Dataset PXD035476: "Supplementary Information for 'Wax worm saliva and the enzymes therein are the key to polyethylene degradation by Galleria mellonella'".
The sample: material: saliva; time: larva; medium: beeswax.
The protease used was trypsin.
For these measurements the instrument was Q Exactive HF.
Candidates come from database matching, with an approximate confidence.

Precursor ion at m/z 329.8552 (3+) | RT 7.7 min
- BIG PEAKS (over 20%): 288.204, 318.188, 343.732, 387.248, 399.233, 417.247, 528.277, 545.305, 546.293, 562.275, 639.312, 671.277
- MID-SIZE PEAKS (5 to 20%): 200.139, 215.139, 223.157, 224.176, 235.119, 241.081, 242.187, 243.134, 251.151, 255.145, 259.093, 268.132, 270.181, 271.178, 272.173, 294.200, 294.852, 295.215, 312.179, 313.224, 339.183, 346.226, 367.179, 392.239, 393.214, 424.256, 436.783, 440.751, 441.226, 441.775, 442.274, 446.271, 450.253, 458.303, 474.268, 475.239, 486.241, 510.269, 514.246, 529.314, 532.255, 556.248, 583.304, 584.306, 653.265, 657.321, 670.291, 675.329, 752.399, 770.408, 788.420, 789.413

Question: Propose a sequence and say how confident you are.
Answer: AKLEEEIR, 99%

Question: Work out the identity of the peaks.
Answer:
y2 288.204
y3 417.247
y3-H2O 399.233
y4-H2O 528.277
y4 546.293
y5-H2O 657.321
y5 675.329
b2 200.139
y6 788.420
y2-NH3 271.178
b3-H2O 295.215
b4 442.274
y6-H2O 770.408
b3 313.224
y7-NH3++ 450.253
b4-H2O 424.256

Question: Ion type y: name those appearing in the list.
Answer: y2, y3, y4, y5 and y6.